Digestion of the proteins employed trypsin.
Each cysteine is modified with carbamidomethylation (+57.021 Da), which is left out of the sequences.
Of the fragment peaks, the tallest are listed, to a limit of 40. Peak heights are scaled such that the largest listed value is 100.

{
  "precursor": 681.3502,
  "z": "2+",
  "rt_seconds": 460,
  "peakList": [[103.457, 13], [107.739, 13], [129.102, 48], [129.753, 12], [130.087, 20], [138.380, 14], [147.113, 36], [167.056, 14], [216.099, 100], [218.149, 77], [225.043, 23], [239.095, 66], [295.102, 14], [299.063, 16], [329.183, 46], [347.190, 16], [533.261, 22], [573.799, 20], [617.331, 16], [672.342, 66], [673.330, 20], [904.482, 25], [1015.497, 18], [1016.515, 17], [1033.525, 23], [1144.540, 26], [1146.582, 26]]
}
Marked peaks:
y_1	147.113
y_2	218.149
y_3	347.190
y_5	533.261
y_8	904.482
y_9	1033.525
y_10	1146.582
y_10 2+	573.799
b_2	216.099
b_3	329.183
b_9	1015.497
b_10	1144.540
y_1-H2O	129.102
y_1-NH3	130.087
precursor-H2O 2+	672.342
Proposed peptide: TNLEDKKADEAK
Certainty: near certain, 99%
PTMs: none
Error: +1.8 ppm
Share of listed intensity explained: 71%
Residues the ladder does not order: T1-N2, D5-K7, A8-D9